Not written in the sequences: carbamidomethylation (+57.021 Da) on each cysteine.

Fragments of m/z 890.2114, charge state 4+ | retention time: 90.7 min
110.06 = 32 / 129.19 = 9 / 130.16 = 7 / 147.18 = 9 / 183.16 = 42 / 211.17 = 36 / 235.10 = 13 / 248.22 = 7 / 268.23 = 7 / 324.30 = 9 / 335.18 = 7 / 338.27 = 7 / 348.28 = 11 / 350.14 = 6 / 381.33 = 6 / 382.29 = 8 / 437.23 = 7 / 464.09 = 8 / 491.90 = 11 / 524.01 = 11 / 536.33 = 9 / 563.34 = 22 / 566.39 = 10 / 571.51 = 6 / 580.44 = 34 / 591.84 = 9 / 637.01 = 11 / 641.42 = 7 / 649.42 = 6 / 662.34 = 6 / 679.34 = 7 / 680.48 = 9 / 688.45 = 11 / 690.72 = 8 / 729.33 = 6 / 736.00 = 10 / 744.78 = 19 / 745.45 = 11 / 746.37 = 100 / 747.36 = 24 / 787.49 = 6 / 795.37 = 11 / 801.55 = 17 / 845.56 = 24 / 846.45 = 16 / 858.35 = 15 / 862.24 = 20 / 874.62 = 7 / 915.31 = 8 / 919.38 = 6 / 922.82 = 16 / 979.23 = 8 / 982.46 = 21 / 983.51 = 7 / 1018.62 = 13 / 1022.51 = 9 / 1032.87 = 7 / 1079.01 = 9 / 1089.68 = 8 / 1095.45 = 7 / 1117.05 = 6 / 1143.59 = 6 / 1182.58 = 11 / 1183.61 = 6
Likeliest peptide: LPLGNATQVQHLSELLNM[+15.9949]SDVVSLHVPENASTK (firm)
Modified residues: oxidation on M18
Molecular formula: C153H253N43O52S
Calculated mass: 3556.8195 Da
Matched intensity: 67%
Bond coverage: 22 of 32
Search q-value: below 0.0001
Order not fixed by the main ion series: L1-P2, N5-A6, T7-Q8, V9-Q10, E14-L15, M18-D20, P27-A30
Fragment matches: 746.37 [y(7)] | 183.16 [a(2)] | 211.17 [b(2)] | 580.44 [b(11)++] | 110.06 [imm. H] | 747.36 [y(7) iso1] | 845.56 [y(8)] | 982.46 [y(9)] | 801.55 [b(15)++] | 922.82 [y(17)++] | 846.45 [y(8) iso1] | 858.35 [b(16)++] | 491.90 [y(9)++] | 637.01 [b(12)++] | 1182.58 [y(11)] | 795.37 [b(8)] | 566.39 [b(6)] | 147.18 [y(1)] | 680.48 [b(13)++] | 591.84 [y(11)++] | 1079.01 [y(30)+++] | 324.30 [b(3)] | 1022.51 [b(10)] | 915.31 [b(17)++] | 1089.68 [b(20)++] | 979.23 [y(18)++] | 1095.45 [y(10)] | 248.22 [y(2)] | 983.51 [y(9) iso1] | 335.18 [y(3)] | 641.42 [y(12)++] | 729.33 [y(7)-NH3] | 1183.61 [y(11) iso1] | 381.33 [b(4)] | 1143.59 [y(21)++]

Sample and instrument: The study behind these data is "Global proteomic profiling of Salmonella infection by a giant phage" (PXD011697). The sample was prepared from Salmonella phage SPN3US. The sample: material: cells; medium: M9CA medium with glucose. Protein digestion was performed with trypsin. Source instrument: Orbitrap Fusion Lumos. Low-resolution MS/MS; allow 0.5 m/z on fragment masses.